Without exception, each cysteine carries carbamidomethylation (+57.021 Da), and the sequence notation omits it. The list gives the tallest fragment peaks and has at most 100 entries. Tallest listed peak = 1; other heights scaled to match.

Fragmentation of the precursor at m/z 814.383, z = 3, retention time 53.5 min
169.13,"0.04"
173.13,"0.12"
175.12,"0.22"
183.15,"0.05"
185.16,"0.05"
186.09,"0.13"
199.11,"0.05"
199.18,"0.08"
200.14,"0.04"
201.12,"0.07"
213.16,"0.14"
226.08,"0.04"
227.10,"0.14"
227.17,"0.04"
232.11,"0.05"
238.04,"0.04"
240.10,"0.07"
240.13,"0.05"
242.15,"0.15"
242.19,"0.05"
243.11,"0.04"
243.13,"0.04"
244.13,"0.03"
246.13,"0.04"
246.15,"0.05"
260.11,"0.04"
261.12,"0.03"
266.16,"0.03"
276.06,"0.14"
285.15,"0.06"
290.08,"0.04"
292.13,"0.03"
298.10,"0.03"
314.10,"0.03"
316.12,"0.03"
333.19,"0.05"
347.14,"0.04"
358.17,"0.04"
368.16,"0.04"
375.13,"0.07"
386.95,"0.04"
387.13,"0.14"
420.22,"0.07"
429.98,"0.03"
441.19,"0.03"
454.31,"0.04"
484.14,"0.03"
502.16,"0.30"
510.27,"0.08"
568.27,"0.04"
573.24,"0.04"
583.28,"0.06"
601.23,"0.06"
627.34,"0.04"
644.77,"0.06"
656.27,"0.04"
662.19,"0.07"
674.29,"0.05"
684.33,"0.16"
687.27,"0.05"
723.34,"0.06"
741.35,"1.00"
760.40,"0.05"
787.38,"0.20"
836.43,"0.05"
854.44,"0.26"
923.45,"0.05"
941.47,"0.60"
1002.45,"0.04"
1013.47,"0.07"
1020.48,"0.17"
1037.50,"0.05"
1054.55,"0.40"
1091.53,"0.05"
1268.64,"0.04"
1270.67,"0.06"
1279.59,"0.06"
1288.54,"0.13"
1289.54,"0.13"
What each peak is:
  175.12 y1 +R
  333.19 y3 +AS
  420.22 y4 +S
  583.28 y5 +Y
  684.33 y6 +T
  741.35 y7 +G
  854.44 y8 +L
  941.47 y9 +S
  1054.55 y10 +L
  1268.64 y12 +DV
  242.19 b2 +LK
  627.34 b5 +QQE
  787.38 b6 +C
  1013.47 b8 +PE
  644.77 b10(2+) +CD
  723.34 y7-18
  836.43 y8-18
  923.45 y9-18
  173.13 internal LS-28
  185.16 internal VL-28
  199.11 internal PE-28
  201.12 internal LS
  213.16 internal VL
  227.10 internal PE
  276.06 internal CD
  290.08 internal EC
  375.13 internal CDV
  387.13 internal ECP
  502.16 internal PECD
  601.23 internal PECDV
ID: LKQQECPECDVLSLGTYSASR
Assignment confidence: 0.99
Alternatives: none
Mods: only the fixed ones
Elemental formula: C101H165N29O37S2
Explained intensity: 64%
Bond coverage: 15 of 20
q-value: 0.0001
Measured neutral mass: 2440.127 Da
Order not fixed by the main ion series: L1-K2, Q3-E5, P7-E8, A19-S20

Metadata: The origin of the sample is Homo sapiens. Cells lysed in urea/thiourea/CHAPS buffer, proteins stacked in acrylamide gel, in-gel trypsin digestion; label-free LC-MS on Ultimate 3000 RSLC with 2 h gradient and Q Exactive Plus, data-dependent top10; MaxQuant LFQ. Sample details: strain: VM-CUB-1; material: cultured cells; genotype: empty vector control; health: urothelial carcinoma; medium: DMEM GlutaMAX with 10% fetal calf serum. Digestion of the proteins employed trypsin. Acquired with HCD fragmentation.